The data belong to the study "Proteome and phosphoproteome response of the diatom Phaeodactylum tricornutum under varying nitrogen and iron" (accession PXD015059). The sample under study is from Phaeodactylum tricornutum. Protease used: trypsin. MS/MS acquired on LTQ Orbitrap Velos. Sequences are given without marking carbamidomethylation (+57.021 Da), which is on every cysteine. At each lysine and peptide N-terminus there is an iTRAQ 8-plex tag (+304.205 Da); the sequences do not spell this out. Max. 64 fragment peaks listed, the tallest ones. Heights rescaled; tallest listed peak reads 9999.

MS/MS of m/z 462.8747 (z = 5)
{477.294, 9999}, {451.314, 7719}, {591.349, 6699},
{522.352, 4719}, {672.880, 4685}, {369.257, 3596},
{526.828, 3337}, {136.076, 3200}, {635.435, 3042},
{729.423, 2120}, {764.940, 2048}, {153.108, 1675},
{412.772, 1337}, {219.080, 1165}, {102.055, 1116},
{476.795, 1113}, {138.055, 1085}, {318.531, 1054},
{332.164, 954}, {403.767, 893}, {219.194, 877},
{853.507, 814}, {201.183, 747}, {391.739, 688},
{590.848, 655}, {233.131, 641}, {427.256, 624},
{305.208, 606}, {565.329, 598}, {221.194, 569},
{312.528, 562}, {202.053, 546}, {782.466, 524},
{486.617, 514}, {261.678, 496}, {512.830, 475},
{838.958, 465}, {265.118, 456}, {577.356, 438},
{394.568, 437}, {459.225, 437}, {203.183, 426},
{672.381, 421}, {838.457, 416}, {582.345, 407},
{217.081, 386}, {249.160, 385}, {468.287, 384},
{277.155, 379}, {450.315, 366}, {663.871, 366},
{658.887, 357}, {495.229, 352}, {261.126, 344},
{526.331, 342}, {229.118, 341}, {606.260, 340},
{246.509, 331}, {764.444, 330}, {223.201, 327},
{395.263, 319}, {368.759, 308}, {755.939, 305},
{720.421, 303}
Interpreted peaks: y1 +K 451.314, y2 +A 522.352, y2²⁺ 261.678, y3 +L 635.435, y4 +M(+15.99) 782.466, y4²⁺ 391.739, y5 +A 853.507, y5²⁺ 427.256, y7²⁺ +YL 565.329, b1²⁺ +K 369.257, b2²⁺ +S 412.772, b3²⁺ +E 477.294, b4²⁺ +V 526.828, b5²⁺ +E 591.349, b6²⁺ +Y 672.880, b7²⁺ +L 729.423, b8²⁺ +A 764.940, b9²⁺ +M(+15.99) 838.457, b2-H2O²⁺ 403.767, b3-H2O²⁺ 468.287, b5-H2O²⁺ 582.345, b6-H2O²⁺ 663.871, b7-H2O²⁺ 720.421, b8-H2O²⁺ 755.939, internal-SE 217.081, internal-AM(+15.99) 219.080, internal-EV 229.118, internal-M(+15.99)L-CO 233.131, internal-YL-CO 249.160, internal-M(+15.99)L 261.126, internal-YL 277.155, internal-LAM(+15.99) 332.164, imm E 102.055, imm Y 136.076, tag ion 305.208, b9²⁺ M+1 838.958
Rank 1: KSEVEYLAM(+15.99)LAK
Confidence: 0.99
Alternatives: none found
Modified residues: oxidation on M9 | Molecular formula: C83[13C]21H176N23[15N]3O29S | Error: -2.7 ppm | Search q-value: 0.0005 | Species: Phaeodactylum tricornutum | Observed mass: 2309.337 Da | Stretches of unproven order: none